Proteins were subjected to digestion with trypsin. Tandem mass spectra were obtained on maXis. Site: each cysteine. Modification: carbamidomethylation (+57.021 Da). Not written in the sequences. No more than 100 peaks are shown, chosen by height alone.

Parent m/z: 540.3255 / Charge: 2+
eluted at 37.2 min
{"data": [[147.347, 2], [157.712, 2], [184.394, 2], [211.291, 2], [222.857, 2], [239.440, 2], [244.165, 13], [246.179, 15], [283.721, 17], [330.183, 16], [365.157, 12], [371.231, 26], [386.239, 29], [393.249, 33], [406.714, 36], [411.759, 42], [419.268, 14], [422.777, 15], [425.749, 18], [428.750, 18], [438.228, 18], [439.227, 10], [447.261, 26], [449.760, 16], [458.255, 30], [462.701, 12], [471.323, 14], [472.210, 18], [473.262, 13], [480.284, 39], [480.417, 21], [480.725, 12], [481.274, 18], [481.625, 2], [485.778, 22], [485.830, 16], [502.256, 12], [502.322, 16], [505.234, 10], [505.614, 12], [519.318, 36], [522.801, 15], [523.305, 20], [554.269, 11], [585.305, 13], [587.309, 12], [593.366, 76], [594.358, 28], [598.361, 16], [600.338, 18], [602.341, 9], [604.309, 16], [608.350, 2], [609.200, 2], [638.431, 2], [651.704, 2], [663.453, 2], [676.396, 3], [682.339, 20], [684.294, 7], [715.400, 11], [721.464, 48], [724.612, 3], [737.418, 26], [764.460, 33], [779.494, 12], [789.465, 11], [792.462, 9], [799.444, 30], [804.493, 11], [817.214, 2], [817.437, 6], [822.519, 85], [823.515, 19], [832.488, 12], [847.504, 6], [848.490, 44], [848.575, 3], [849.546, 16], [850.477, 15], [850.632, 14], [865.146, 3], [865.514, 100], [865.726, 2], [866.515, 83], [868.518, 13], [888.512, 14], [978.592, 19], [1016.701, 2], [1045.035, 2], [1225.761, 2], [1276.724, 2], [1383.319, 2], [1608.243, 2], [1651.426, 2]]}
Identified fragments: y2 +VK at 246.179 | y3 +F at 393.249 | y4 +S at 480.284 | y5 +L at 593.366 | y6 +K(carb) at 764.460 | y7 +T at 865.514 | y8 +I at 978.592 | y7-18 at 847.504 | y7-17 at 848.490 | b7-17 at 817.437 | int. ITK(carb) at 386.239 | int. LSFV at 447.261 | y7 M+1 at 866.515
Peptide call: TITK(carb)LSFVK (0.90)
Error: -2.0 ppm; Backbone bonds with an ion: 7 of 8; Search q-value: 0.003; Measured neutral mass: 1078.636 Da